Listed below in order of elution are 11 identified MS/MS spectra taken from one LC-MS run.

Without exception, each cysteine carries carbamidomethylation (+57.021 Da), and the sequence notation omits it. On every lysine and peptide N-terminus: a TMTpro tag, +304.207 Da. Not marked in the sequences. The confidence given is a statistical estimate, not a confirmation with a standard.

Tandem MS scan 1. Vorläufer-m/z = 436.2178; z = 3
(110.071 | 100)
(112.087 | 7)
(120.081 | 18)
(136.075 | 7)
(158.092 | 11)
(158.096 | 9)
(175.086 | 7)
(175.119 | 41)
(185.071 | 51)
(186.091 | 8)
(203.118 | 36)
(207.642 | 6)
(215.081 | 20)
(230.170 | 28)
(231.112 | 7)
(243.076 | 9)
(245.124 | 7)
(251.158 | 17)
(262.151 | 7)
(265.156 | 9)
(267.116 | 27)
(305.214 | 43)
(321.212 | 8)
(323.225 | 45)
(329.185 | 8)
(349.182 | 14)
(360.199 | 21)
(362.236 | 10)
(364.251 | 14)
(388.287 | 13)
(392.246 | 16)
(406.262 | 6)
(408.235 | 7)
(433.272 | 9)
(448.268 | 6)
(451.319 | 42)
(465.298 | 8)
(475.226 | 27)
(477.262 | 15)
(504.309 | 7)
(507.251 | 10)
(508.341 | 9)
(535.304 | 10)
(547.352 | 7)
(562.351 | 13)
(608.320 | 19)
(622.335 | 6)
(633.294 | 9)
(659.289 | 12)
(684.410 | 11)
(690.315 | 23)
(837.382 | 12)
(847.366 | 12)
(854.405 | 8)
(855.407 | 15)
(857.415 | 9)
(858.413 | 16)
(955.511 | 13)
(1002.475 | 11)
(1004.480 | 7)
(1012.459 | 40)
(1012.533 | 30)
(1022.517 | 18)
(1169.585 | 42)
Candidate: M[Oxidation]FGGSGTSSR (very strong, 99%)
Marked peaks:
* 112.087 = R-NH3 immonium
* 120.081 = F immonium
* 158.092 = y1-NH3
* 175.119 = y1
* 245.124 = y2-NH3
* 262.151 = y2
* 305.214 = cleaved tag
* 349.182 = y3
* 507.251 = y5
* 633.294 = y7-H2O
* 690.315 = y8-H2O
* 837.382 = y9-H2O
* 857.415 = b6

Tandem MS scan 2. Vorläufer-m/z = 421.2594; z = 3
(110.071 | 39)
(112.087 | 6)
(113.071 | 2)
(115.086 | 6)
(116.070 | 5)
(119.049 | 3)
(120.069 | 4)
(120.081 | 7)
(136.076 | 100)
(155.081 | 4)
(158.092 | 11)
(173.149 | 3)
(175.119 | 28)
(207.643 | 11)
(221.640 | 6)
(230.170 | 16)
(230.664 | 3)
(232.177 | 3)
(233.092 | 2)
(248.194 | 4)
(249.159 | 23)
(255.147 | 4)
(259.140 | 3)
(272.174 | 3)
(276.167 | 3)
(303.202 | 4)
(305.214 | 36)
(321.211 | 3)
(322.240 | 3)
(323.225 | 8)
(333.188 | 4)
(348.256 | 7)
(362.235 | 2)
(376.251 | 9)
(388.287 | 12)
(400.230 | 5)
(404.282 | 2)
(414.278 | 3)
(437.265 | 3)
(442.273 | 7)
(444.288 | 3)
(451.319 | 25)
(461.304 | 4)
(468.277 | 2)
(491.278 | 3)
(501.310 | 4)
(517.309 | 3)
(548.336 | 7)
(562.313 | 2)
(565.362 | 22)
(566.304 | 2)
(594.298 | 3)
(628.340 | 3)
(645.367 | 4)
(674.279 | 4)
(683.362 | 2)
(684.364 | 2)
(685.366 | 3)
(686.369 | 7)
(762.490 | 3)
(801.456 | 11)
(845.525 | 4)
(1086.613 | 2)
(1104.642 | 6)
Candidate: RGVQQLTR (strong, 90%)
Marked peaks:
* 112.087 = R-NH3 immonium
* 158.092 = y1-NH3
* 175.119 = y1
* 259.140 = y2-NH3
* 276.167 = y2
* 305.214 = cleaved tag
* 437.265 = b5^2+
* 501.310 = b2-NH3
* 517.309 = y4
* 628.340 = y5-NH3
* 645.367 = y5
* 801.456 = y7

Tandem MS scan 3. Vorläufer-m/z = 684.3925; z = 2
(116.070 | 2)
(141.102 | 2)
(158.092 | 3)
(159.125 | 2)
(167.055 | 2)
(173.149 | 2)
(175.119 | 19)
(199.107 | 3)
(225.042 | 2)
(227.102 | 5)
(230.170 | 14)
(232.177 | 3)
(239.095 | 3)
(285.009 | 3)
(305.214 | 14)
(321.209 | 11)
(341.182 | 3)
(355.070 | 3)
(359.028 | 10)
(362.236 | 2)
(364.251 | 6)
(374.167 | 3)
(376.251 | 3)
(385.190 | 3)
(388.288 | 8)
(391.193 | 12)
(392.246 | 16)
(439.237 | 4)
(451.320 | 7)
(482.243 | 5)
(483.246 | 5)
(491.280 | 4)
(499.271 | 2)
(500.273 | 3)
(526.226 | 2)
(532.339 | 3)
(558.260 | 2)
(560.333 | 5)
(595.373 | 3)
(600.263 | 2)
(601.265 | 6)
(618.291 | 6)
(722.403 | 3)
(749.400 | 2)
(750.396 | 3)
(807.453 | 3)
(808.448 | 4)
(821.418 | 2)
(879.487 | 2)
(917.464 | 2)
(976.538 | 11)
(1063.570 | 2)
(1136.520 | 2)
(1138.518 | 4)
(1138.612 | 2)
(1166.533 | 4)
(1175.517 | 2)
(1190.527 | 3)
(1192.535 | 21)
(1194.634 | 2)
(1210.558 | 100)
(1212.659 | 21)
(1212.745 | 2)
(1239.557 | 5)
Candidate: SPAGGNEK (strong, 90%)
Marked peaks:
* 305.214 = cleaved tag
* 364.251 = a1
* 392.246 = b1
* 451.320 = y1
* 532.339 = a3
* 560.333 = b3
* 808.448 = y5
* 879.487 = y6
* 917.464 = b7
* 976.538 = y7

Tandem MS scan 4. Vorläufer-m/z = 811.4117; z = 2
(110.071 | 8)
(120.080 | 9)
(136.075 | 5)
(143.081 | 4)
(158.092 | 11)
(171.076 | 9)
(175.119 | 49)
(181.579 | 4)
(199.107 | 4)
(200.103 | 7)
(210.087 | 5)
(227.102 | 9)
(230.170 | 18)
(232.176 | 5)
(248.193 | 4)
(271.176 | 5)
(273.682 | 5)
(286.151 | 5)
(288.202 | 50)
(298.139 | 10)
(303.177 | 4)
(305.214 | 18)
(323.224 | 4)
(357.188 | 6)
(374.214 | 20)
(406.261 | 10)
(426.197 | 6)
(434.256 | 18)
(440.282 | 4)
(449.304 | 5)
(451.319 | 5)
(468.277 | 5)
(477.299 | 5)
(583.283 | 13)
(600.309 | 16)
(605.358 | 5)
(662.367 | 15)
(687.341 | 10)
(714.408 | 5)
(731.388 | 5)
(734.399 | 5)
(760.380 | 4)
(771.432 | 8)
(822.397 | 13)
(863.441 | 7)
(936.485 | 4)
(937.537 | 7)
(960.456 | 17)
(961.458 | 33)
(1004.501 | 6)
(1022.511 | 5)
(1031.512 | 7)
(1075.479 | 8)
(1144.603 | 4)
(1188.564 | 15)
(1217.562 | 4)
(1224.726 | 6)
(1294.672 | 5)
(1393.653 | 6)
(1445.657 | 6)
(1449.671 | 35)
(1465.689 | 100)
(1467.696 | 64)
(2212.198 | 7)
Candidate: EIDCLSPEAQR (very strong, 99%)
Marked peaks:
* 158.092 = y1-NH3
* 175.119 = y1
* 286.151 = y2-NH3
* 298.139 = int PEA
* 303.177 = y2
* 305.214 = cleaved tag
* 357.188 = y3-NH3
* 374.214 = y3
* 406.261 = a1
* 426.197 = int PEAQ
* 434.256 = b1
* 583.283 = y5-NH3
* 600.309 = y5
* 662.367 = b3
* 687.341 = y6
* 822.397 = b4
* 960.456 = y8
* 1004.501 = b6-H2O
* 1022.511 = b6
* 1075.479 = y9
* 1188.564 = y10

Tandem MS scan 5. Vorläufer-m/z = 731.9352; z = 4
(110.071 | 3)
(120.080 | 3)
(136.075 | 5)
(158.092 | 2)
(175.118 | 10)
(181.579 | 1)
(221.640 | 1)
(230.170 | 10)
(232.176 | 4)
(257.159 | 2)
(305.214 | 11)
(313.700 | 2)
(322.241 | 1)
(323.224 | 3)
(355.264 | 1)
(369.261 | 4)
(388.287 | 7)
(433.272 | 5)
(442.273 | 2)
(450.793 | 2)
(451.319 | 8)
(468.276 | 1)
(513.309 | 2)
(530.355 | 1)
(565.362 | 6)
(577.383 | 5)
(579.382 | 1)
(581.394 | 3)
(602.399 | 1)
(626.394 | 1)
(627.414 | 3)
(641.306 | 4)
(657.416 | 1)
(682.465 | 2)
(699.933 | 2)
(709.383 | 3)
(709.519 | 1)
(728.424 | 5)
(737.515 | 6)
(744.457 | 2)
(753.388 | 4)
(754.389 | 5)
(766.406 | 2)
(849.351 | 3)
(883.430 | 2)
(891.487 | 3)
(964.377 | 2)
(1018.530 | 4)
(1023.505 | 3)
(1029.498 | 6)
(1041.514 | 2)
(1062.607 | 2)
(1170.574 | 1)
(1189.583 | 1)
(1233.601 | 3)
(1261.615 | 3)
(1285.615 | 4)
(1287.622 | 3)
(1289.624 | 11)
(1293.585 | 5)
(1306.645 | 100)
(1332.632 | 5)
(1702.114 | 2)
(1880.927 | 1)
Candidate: KPPKPQLM[Oxidation]ANYYNK (strong, 90%)
Marked peaks:
* 136.075 = Y immonium
* 305.214 = cleaved tag
* 369.261 = b1^2+
* 451.319 = y1
* 530.355 = b6^3+
* 565.362 = y2
* 682.465 = b4^2+
* 709.519 = a1
* 728.424 = y3
* 737.515 = b1
* 891.487 = y4
* 1702.114 = b7
Probably co-isolated: QFEGSTSFVR [z=2] - y1 175.118, b3 709.383, y7 753.388, b4 766.406, y9 1029.498, b7 1041.514

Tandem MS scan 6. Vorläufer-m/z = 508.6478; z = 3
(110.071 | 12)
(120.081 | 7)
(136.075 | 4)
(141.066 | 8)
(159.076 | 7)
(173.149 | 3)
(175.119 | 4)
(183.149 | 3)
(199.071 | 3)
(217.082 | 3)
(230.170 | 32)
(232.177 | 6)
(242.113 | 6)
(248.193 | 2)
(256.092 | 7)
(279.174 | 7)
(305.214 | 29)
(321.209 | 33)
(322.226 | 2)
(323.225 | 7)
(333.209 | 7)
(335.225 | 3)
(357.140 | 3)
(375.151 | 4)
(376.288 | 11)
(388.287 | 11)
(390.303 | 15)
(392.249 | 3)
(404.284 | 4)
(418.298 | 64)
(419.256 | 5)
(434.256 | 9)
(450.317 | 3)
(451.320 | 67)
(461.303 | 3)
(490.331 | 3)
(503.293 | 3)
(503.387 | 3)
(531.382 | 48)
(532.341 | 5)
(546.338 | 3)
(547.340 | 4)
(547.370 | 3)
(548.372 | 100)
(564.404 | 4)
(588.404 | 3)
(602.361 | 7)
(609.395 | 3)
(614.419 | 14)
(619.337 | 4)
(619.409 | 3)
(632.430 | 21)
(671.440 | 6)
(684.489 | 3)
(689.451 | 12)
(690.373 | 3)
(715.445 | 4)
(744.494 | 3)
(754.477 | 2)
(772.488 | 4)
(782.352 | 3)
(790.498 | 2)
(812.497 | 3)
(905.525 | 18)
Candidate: ILTGTDAPK (very strong, 99%)
Marked peaks:
* 141.066 = int TG-H2O
* 159.076 = int TG
* 199.071 = int TD-H2O
* 217.082 = int TD
* 305.214 = cleaved tag
* 375.151 = int TGTD
* 390.303 = a1
* 418.298 = b1
* 451.320 = y1
* 503.387 = a2
* 531.382 = b2
* 548.372 = y2
* 614.419 = b3-H2O
* 619.409 = y3
* 632.430 = b3
* 671.440 = b4-H2O
* 689.451 = b4
* 772.488 = b5-H2O
* 790.498 = b5
* 905.525 = b6

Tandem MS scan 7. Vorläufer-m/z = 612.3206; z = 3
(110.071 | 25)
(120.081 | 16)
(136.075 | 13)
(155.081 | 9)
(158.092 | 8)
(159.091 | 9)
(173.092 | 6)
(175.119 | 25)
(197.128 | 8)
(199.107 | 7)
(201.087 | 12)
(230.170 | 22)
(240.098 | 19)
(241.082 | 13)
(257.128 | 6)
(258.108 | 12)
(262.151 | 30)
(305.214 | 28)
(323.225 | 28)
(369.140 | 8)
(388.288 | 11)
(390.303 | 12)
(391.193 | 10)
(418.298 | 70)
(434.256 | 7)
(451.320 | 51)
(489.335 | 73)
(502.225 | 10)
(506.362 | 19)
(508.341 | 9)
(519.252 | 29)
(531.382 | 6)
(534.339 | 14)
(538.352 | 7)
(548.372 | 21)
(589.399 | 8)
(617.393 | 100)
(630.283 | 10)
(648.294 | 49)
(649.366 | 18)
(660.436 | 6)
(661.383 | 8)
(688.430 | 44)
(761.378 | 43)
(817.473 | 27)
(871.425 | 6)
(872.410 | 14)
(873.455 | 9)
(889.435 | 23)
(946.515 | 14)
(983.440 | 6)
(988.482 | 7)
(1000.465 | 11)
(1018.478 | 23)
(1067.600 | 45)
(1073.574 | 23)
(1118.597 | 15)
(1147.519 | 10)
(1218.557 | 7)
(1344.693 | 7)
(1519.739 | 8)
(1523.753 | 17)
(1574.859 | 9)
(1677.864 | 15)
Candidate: LAQAEEQLEQESR (very strong, 99%)
Marked peaks:
* 158.092 = y1-NH3
* 173.092 = int AE-CO
* 175.119 = y1
* 201.087 = int AE
* 240.098 = int EQ-H2O
* 258.108 = int EQ
* 262.151 = y2
* 305.214 = cleaved tag
* 390.303 = a1
* 391.193 = y3
* 418.298 = b1
* 489.335 = b2
* 502.225 = y4-NH3
* 519.252 = y4
* 589.399 = a3
* 617.393 = b3
* 630.283 = y5-H2O
* 648.294 = y5
* 660.436 = a4
* 688.430 = b4
* 761.378 = y6
* 817.473 = b5
* 871.425 = y7-H2O
* 872.410 = y7-NH3
* 889.435 = y7
* 946.515 = b6
* 1000.465 = y8-H2O
* 1018.478 = y8
* 1147.519 = y9
* 1218.557 = y10

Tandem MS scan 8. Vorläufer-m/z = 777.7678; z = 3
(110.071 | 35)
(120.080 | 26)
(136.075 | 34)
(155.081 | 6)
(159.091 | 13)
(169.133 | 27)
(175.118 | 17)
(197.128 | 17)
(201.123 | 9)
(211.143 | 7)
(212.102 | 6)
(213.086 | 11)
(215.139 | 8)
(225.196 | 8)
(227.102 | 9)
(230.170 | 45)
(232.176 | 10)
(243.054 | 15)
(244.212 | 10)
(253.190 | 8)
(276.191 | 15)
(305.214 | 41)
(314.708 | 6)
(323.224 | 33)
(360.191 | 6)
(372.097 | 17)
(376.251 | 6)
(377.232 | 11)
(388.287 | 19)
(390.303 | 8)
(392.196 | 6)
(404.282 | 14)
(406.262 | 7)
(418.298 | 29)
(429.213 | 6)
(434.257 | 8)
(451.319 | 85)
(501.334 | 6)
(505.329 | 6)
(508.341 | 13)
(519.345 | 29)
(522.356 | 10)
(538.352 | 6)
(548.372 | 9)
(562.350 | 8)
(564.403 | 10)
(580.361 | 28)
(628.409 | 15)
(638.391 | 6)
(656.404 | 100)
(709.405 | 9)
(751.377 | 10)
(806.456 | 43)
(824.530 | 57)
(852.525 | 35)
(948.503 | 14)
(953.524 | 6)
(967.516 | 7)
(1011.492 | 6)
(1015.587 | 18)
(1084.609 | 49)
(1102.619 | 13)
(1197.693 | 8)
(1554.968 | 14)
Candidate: ITHPVYSLYFPEEK (very strong, 99%)
Marked peaks:
* 110.071 = H immonium
* 120.080 = F immonium
* 136.075 = Y immonium
* 169.133 = int PV-CO
* 197.128 = int PV
* 201.123 = int SL
* 227.102 = int PE
* 305.214 = cleaved tag
* 360.191 = int PVY
* 377.232 = b4^2+
* 390.303 = a1
* 418.298 = b1
* 451.319 = y1
* 501.334 = b2-H2O
* 519.345 = b2
* 562.350 = y2-H2O
* 580.361 = y2
* 628.409 = a3
* 638.391 = b3-H2O
* 656.404 = b3
* 709.405 = y3
* 806.456 = y4
* 824.530 = a5
* 852.525 = b5
* 948.503 = y13-H2O^2+
* 953.524 = y5
* 1015.587 = b6
* 1084.609 = b7-H2O
* 1102.619 = b7
* 1197.693 = b8-H2O

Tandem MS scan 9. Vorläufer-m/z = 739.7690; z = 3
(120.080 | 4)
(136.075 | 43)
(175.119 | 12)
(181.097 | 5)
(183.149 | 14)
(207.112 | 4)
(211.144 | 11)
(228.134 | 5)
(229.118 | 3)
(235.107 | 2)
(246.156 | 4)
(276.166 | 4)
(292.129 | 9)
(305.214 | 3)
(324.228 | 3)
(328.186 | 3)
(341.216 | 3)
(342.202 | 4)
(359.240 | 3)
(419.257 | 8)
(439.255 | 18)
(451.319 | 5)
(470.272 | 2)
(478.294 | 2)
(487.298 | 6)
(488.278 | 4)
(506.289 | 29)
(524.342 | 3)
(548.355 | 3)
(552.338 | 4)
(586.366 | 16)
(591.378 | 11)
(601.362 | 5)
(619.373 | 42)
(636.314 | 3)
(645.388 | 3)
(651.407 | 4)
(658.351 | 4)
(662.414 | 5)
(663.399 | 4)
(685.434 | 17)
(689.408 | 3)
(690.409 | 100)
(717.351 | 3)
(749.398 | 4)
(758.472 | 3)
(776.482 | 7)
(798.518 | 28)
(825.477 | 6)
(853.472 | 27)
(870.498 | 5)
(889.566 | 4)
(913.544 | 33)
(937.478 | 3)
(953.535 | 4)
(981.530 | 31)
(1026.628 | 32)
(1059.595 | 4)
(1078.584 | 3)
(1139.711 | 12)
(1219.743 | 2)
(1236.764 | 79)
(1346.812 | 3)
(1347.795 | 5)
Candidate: NSLAYQPLLDLVVQLAR (very strong, 99%)
Marked peaks:
* 136.075 = Y immonium
* 175.119 = y1
* 183.149 = int PL-CO
* 207.112 = int AY-CO
* 211.144 = int PL
* 228.134 = int VQ
* 229.118 = int LD
* 235.107 = int AY
* 246.156 = y2
* 292.129 = int YQ
* 305.214 = cleaved tag
* 324.228 = int PLL
* 328.186 = int DLV
* 341.216 = int VQL
* 342.202 = int LLD
* 359.240 = y3
* 419.257 = b1
* 439.255 = int PLLD
* 470.272 = y4-NH3
* 478.294 = a2
* 487.298 = y4
* 488.278 = b2-H2O
* 506.289 = b2
* 552.338 = int PLLDL
* 586.366 = y5
* 591.378 = a3
* 601.362 = b3-H2O
* 619.373 = b3
* 651.407 = int PLLDLV
* 662.414 = a4
* 685.434 = y6
* 690.409 = b4
* 798.518 = y7
* 825.477 = a5
* 853.472 = b5
* 913.544 = y8
* 953.535 = a6
* 981.530 = b6
* 1026.628 = y9
* 1078.584 = b7
* 1139.711 = y10
* 1219.743 = y11-NH3
* 1236.764 = y11
* 1346.812 = y12-H2O
* 1347.795 = y12-NH3

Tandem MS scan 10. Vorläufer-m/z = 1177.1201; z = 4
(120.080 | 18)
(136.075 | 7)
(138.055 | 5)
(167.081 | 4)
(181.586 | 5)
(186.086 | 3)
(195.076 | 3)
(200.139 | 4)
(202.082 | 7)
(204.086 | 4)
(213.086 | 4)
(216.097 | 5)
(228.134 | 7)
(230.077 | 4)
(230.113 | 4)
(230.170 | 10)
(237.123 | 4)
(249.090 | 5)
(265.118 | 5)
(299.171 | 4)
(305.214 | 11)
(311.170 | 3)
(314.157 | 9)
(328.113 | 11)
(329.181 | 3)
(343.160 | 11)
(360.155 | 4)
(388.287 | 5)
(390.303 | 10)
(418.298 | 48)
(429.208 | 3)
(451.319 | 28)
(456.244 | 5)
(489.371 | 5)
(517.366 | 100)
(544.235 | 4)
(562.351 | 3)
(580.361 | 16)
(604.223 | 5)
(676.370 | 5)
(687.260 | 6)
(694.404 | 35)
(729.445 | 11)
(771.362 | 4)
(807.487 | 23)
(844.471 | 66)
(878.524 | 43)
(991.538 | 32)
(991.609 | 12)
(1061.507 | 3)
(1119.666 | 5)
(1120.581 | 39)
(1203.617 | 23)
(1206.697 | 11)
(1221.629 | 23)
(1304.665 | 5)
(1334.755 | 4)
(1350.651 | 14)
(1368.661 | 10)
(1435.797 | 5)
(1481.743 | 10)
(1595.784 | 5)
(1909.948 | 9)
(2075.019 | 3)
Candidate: IVPDDFETM[Oxidation]LNSNINDLLMVTYLANLTQSQIALNEK (very strong, 99%)
Marked peaks:
* 120.080 = F immonium
* 136.075 = Y immonium
* 186.086 = int AN
* 200.139 = int LN-CO
* 202.082 = int NS
* 213.086 = int PD
* 216.097 = int QS
* 228.134 = int LN
* 230.077 = int ND
* 230.113 = int TQ
* 237.123 = int TY-CO
* 249.090 = int TM[Oxidation]
* 265.118 = int TY
* 299.171 = int LAN
* 305.214 = cleaved tag
* 311.170 = int NLT-H2O
* 328.113 = int PDD
* 329.181 = int NLT
* 343.160 = int IND
* 390.303 = a1
* 418.298 = b1
* 429.208 = int LNSN
* 451.319 = y1
* 456.244 = int INDL
* 489.371 = a2
* 517.366 = b2
* 562.351 = y2-H2O
* 580.361 = y2
* 604.223 = int PDDFE
* 694.404 = y3
* 729.445 = b4
* 807.487 = y4
* 844.471 = b5
* 878.524 = y5
* 991.538 = b6
* 991.609 = y6
* 1119.666 = y7
* 1120.581 = b7
* 1203.617 = b8-H2O
* 1206.697 = y8
* 1221.629 = b8
* 1304.665 = b9-CH4SO
* 1334.755 = y9
* 1350.651 = b9-H2O
* 1368.661 = b9
* 1435.797 = y10
* 1481.743 = b10
* 1595.784 = b11
* 1909.948 = b14
* 2075.019 = b16-CH4SO

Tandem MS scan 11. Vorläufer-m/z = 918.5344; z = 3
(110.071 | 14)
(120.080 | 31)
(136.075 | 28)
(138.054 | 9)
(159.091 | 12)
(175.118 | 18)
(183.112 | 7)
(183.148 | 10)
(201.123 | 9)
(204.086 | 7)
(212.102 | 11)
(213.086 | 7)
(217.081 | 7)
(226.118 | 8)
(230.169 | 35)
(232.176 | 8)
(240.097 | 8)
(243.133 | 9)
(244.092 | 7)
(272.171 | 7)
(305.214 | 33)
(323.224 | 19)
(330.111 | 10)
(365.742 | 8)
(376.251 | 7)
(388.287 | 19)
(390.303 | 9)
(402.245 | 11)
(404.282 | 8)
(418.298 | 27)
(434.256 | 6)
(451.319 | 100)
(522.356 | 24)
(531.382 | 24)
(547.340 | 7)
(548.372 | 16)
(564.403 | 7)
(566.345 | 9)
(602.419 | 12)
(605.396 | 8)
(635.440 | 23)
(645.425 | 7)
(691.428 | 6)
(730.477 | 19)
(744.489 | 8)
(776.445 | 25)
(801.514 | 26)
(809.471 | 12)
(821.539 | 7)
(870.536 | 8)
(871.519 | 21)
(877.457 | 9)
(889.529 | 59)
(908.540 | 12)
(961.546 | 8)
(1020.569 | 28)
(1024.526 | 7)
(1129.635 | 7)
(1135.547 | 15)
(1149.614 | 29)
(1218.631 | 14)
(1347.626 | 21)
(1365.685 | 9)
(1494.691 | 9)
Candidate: EIAGTLMESEVLEILSVLAK (very strong, 99%)
Marked peaks:
* 305.214 = cleaved tag
* 434.256 = b1
* 451.319 = y1
* 522.356 = y2
* 547.340 = b2
* 635.440 = y3
* 645.425 = y9^2+
* 776.445 = b5
* 821.539 = y5
* 871.519 = b6-H2O
* 889.529 = b6
* 1020.569 = b7
* 1149.614 = b8
* 1218.631 = b9-H2O
* 1365.685 = b10

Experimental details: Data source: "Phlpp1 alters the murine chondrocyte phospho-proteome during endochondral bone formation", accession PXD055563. Source organism: Mus musculus. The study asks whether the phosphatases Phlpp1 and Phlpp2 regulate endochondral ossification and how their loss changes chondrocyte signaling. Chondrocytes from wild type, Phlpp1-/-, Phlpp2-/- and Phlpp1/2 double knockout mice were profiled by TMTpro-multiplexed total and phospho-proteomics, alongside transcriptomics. Sample details: material: chondrocytes; extract: total protein (unenriched); fraction: 01. The digest was prepared with trypsin. Spectra were acquired on Orbitrap Fusion Lumos.